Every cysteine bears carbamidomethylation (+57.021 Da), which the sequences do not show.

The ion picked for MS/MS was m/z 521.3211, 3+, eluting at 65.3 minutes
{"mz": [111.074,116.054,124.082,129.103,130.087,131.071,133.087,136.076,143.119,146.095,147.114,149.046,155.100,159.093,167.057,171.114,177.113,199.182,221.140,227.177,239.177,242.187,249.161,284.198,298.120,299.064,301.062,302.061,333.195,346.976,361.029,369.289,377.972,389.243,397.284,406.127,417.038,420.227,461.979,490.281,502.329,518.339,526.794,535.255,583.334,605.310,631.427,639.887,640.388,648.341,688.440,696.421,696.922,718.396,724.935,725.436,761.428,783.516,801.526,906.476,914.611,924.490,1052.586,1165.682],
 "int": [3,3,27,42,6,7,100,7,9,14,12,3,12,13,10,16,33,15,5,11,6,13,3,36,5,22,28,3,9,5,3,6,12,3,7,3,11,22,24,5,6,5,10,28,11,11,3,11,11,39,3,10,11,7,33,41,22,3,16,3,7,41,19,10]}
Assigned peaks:
129.103  y1-H2O+
130.087  y1-NH3+
136.076  imm Y
143.119  a2+
147.114  y1+
159.093  imm W
171.114  b2+
199.182  internal LL-CO
227.177  internal LL
242.187  internal LK
284.198  b3+
333.195  y2+
369.289  a4+
397.284  b4+
420.227  y3+
518.339  internal LLKY
526.794  y8++
535.255  y4+
583.334  y9++
639.887  y10++
640.388  y10++ isotope
648.341  y5+
696.421  y11++
696.922  y11++ isotope
724.935  y12++
725.436  y12++ isotope
761.428  y6+
783.516  b7-H2O+
801.526  b7+
906.476  y7-H2O+
914.611  b8+
924.490  y7+
1052.586  y8+
1165.682  y9+
Sequence: LGLLLKYILDSWK - 99%
Molecular formula: C77H124N16O18 | Monoisotopic mass: 1560.9280 Da | Error: +8.6 ppm | Matched intensity: 59% | Bond coverage: 12 of 12 | Order not fixed by the main ion series: none

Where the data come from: In terms of species, the sample is from Homo sapiens. The enzyme used for digestion was trypsin. Ions fragmented via HCD.